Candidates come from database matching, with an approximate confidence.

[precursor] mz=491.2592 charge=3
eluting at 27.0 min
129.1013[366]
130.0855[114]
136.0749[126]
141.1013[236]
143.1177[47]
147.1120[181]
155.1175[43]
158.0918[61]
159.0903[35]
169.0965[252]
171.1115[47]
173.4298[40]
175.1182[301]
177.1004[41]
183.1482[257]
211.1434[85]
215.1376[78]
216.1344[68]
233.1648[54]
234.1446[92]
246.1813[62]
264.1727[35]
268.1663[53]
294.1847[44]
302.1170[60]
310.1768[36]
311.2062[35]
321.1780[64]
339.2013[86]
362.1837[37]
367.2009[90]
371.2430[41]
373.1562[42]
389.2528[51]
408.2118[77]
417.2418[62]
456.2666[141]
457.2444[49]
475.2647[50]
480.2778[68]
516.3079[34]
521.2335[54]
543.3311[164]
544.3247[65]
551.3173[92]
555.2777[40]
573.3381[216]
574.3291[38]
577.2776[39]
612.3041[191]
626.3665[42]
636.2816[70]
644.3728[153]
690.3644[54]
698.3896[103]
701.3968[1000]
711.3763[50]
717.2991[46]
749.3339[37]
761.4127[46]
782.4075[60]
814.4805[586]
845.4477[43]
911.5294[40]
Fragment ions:
m/z 129.1013: y1-H2O
m/z 612.3041: y6
m/z 147.1120: y1
m/z 543.3311: b5
m/z 130.0855: y1-NH3
m/z 234.1446: y2
m/z 408.2118: y4
m/z 216.1344: y2-H2O
m/z 321.1780: y3
m/z 782.4075: y8
m/z 690.3644: b6
m/z 389.2528: b3
m/z 711.3763: y7
m/z 761.4127: b7
m/z 626.3665: b6-CH4SO
m/z 371.2430: b3-H2O
m/z 555.2777: y5
Ranking:
1. KFLPGM[+15.9949]AVGFSSSK, almost certain
Matched intensity: 24%
From protein: Spermidine synthase (Srm, Q64674)
Location: 135-148
Organism: Mus musculus
Neutral mass: 1470.756 Da
Probable second peptide in the scan: APLGAGVIER, charge 2, m/z 491.79; its peaks: b2 169.0965, y1 175.1182, b4 339.2013, y5 573.3381, y6 644.3728, y7 701.3968, y8 814.4805, y9 911.5294

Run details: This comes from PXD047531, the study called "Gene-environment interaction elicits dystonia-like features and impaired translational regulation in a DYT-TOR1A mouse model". The origin of the sample is Mus musculus. Recorded for this sample: material: cerebral cortex; treatment: naive (no nerve injury); fraction: 5. Enzyme: trypsin. Acquisition details: instrument Orbitrap Fusion, fragmentation HCD.